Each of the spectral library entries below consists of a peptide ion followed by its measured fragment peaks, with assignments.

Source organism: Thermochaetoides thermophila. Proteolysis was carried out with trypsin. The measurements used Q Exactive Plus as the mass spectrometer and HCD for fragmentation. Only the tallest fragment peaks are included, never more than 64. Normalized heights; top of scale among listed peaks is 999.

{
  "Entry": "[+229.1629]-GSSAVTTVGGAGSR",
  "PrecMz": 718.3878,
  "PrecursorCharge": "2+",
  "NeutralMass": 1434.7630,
  "ms2": [[110.071,51],[149.516,65],[149.521,60],[149.527,84],[149.533,86],[149.540,153],[149.546,263],[149.552,434],[149.560,472],[149.566,263],[149.573,145],[149.579,117],[149.585,66],[149.591,55],[149.597,59],[149.603,63],[173.469,300],[175.118,224,"y1"],[230.169,305,"whole tag"],[248.179,178],[287.190,100,"b1"],[302.145,87,"y3-NH3"],[328.148,136],[374.222,115,"b2"],[461.253,83,"b3"],[487.225,92,"y6-NH3"],[498.797,64],[504.250,130,"y6"],[504.297,61,"a4"],[532.290,200,"b4"],[555.818,78],[631.356,210,"b5"],[686.371,78],[694.375,178],[696.372,303],[703.381,94],[703.882,107],[704.371,88,"y8"],[709.380,404,"parent-H2O++"],[710.875,80],[732.405,145,"b6"],[804.387,56],[805.411,261,"y9"],[815.441,111,"b7-H2O"],[833.456,192,"b7"],[904.485,139,"y10"],[914.506,71,"b8-H2O"],[932.519,148,"b8"],[975.518,106,"y11"],[989.543,79,"b9"],[1046.565,101,"b10"],[1058.511,59],[1062.545,145,"y12"],[1110.629,114],[1117.600,121,"b11"],[1149.580,102,"y13"],[1174.613,64,"b12"],[1206.604,183],[1261.637,105],[1263.629,79],[1277.639,164],[1278.638,564],[1280.647,626],[1281.649,999]]
}
Posterior probability: 0.99